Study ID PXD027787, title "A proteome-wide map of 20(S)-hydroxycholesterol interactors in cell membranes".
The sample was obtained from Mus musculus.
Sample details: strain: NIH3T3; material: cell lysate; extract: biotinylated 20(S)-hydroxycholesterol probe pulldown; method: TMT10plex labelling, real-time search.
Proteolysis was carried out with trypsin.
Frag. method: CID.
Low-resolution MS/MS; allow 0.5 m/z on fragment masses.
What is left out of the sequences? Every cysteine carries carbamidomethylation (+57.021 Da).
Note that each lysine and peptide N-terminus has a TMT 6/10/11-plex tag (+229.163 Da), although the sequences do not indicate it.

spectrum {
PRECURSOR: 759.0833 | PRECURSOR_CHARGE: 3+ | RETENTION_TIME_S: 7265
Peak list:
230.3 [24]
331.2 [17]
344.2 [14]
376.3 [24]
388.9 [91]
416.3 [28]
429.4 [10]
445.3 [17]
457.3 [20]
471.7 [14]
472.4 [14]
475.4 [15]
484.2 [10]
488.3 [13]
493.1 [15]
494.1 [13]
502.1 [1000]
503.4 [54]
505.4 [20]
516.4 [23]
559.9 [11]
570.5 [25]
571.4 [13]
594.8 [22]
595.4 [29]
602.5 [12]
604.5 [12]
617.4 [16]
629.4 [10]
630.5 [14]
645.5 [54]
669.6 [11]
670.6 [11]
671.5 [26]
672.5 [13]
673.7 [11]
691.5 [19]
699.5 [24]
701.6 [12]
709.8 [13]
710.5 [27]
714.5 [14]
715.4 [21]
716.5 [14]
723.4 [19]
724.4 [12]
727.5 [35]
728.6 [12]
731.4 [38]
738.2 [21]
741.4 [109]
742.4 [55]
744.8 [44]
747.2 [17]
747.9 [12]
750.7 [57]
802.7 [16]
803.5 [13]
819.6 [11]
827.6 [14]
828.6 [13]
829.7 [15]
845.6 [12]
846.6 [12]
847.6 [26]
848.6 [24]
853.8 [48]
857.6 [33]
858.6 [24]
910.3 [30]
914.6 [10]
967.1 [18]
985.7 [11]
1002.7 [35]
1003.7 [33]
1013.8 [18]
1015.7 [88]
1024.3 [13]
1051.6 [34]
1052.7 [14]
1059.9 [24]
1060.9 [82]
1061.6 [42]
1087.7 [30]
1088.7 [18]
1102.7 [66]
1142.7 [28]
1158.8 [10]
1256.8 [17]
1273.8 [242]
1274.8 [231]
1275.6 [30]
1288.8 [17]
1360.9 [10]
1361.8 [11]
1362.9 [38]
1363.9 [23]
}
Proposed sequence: NLLTGETEADPEMIKR
Match probability: 0.99
Modified residues: only the fixed ones
Formula: C92[13C]8H169N23[15N]2O32S
Calculated monoisotopic mass: 2274.2295 Da
Precursor mass error: -0.6 ppm
Cleavages seen: 8 of 15
Protein match: Putative lipid scramblase CLPTM1 (Clptm1, Q8VBZ3)
Species: Mus musculus
Neutral mass: 2274.228 Da
Stretches of unproven order: N1-L2, G5-E6, T7-E8, A9-D10, P11-E12, I14-R16
Fragment ions:
645.5 y3
388.9 y4++
1002.7 y6
502.1 y6++
594.8 y8++
910.3 y14++
570.5 b3
671.5 b4
857.6 b6
1087.7 b8
1273.8 b10
750.7 b12++
741.4 b12-H2O++
571.4 b3 M+1
672.5 b4 M+1
1088.7 b8 M+1
1274.8 b10 M+1